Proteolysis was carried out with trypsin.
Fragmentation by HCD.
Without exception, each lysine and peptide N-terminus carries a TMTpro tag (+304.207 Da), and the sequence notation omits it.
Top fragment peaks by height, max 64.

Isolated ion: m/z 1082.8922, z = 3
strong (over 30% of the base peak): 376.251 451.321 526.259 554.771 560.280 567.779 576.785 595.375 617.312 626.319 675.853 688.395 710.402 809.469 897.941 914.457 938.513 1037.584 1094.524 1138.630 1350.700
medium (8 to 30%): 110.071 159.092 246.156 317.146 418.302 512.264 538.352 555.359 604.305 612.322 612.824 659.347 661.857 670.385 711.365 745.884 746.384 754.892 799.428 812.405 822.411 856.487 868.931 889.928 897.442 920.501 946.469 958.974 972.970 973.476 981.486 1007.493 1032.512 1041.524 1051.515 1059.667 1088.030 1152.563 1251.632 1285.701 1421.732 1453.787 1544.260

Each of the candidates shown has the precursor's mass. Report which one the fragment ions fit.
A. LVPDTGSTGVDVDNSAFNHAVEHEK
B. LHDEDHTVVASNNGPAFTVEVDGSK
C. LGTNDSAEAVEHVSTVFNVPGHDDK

Best fit: B
Ion matches (b and y): 2 for A, 29 for B and 2 for C.

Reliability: 0.99
What each peak is:
y1	451.32
y2	538.35
y3	595.38
y4	710.40
y5	809.47
y6	938.51
y7	1037.58
y8	1138.63
y9	1285.70
y11	1453.79
b1	418.30
b2	555.36
b3	670.39
b4	799.43
b5	914.46
b6	1051.52
b6++	526.26
b7	1152.56
b7++	576.79
b8	1251.63
b8++	626.32
b9	1350.70
b9++	675.85
b10	1421.73
b10++	711.37
b11++	754.89
b13++	868.93
b14++	897.44
b16++	981.49
y6-H2O	920.50
b7-H2O++	567.78
b8-H2O++	617.31
b11-H2O++	745.88
b16-NH3++	972.97
imm(H)	110.07
b11-H2O++ isotope	746.38
b14++ isotope	897.94
b16-NH3++ isotope	973.48